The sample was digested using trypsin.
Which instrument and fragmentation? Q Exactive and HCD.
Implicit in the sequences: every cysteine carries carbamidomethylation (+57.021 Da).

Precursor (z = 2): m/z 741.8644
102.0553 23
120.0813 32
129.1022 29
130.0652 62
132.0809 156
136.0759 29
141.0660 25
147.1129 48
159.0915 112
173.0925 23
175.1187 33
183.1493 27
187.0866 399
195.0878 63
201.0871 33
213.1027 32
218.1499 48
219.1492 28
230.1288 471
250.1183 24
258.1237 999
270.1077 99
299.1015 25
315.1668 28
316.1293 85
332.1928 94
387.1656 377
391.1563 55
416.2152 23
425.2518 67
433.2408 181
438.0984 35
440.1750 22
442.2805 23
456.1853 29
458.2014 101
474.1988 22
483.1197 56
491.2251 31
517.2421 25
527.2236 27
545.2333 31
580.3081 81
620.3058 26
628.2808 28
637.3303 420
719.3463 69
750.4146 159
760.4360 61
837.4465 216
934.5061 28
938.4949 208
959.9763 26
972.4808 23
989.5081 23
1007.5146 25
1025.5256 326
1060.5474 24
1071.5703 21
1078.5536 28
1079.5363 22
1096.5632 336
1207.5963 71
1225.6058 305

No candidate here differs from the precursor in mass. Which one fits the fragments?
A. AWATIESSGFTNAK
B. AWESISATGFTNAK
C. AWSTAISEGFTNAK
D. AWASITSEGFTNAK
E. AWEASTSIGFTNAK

E: AWEASTSIGFTNAK. How many b and y ions match? 8 for A, 11 for B, 9 for C, 8 for D and 16 for E.

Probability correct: 99%
Peak annotations:
mz,ion
258.1237,b2
230.1288,a2
637.3303,y6
387.1656,b3
1096.5632,y11
1025.5256,y10
1225.6058,y12
837.4465,y8
938.4949,y9
433.2408,y4
750.4146,y7
159.0915,W immonium
458.2014,b4
332.1928,y3
316.1293,WE internal
580.3081,y5
1207.5963,y12-H2O
147.1129,y1
218.1499,y2
201.0871,EA internal
120.0813,F immonium
545.2333,b5
129.1022,y1-H2O
1078.5536,y11-H2O
315.1668,y3-NH3
527.2236,b5-H2O
620.3058,y6-NH3
1007.5146,y10-H2O
517.2421,a5
416.2152,y4-NH3
173.0925,EA-CO internal
102.0553,E immonium
474.1988,WEAS internal
1079.5363,y11-NH3